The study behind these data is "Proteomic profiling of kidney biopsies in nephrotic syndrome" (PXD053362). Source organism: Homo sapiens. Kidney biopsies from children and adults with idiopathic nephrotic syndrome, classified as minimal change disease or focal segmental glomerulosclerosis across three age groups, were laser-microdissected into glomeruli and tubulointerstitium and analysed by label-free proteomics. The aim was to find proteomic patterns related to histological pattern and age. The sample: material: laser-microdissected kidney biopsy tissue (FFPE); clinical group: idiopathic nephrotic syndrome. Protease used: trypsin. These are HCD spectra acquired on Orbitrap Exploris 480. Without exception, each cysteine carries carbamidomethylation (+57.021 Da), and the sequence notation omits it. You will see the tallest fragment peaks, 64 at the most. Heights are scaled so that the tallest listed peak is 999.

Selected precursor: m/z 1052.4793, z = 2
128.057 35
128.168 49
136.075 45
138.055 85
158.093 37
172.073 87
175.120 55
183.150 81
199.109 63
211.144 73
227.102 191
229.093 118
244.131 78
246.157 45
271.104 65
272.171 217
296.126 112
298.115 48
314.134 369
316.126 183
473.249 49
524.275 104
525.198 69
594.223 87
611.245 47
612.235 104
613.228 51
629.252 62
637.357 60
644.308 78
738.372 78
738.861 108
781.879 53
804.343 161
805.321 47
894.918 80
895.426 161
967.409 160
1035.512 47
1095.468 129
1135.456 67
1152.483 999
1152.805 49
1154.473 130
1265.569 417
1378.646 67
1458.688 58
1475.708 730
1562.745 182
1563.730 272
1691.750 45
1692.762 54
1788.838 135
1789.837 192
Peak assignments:
1152.48	y10
1475.71	y13
1265.57	y11
314.13	internal SPE
272.17	y2
1789.84	y16 iso1
227.10	internal PE
316.13	b4
1562.75	y14
895.43	y16^2+ iso1
804.34	y7
967.41	y8
1788.84	y16
1095.47	y9
229.09	b3
296.13	internal SPE-H2O
524.28	internal PESPI
612.24	b7-NH3
172.07	b2
183.15	internal PI-CO
894.92	y16^2+
644.31	y6
211.14	internal PI
525.20	b6-NH3
1135.46	y10-NH3
1378.65	y12
199.11	internal PE-CO
629.25	b7
637.36	internal PESPII
1458.69	y13-NH3
175.12	y1
781.88	y14^2+
473.25	y4
298.12	b4-H2O
611.25	b7-H2O
136.08	Y immonium
158.09	y1-NH3
Leading candidate: NGGSPESPIIGQYCGNSNPR (0.99)
Cleavages seen: 15 of 19
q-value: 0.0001
Protein match: Cubilin (CUBN, O60494)
Position in protein: 2751-2770
Organism: Homo sapiens
Measured neutral mass: 2102.944 Da
Order not shown by the fragments: N1-G2, P5-E6, G15-N16, S17-N18